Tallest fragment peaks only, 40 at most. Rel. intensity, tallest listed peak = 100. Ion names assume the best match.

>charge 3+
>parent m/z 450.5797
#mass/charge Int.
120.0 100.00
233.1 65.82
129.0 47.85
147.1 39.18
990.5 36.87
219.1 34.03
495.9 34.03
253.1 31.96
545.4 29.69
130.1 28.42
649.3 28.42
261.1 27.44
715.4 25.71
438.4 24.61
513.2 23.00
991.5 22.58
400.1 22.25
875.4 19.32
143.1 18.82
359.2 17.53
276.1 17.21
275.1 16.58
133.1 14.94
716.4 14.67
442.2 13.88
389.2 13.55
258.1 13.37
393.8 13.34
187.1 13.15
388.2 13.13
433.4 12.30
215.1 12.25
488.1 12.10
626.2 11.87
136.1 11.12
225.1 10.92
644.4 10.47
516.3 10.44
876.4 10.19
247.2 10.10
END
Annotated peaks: 120.0 F immonium, 129.0 y1-H2O, 147.1 y1, 233.1 a2, 258.1 y2-NH3, 261.1 b2, 275.1 y2, 388.2 y3, 438.4 y7++, 495.9 y8++, 516.3 y4, 545.4 y9++, 644.4 y5, 715.4 y6, 716.4 y6 iso1, 875.4 y7, 876.4 y7 iso1, 990.5 y8, 991.5 y8 iso1
Leading candidate: LFVDC[Carbamidomethyl]AQQIKK - 0.99
Modified residues: carbamidomethylation on C5 | Formula: C60H100N16O17S | Calculated mass: 1348.7173 Da | Bonds covered: 9 of 10 | Measured neutral mass: 1348.717 Da | Stretches of unproven order: L1-F2

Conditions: Derived from Plasmodium berghei anka. Conditions of this sample: strain: ANKA. Fragments were measured at unit resolution, so match them within 0.5 m/z.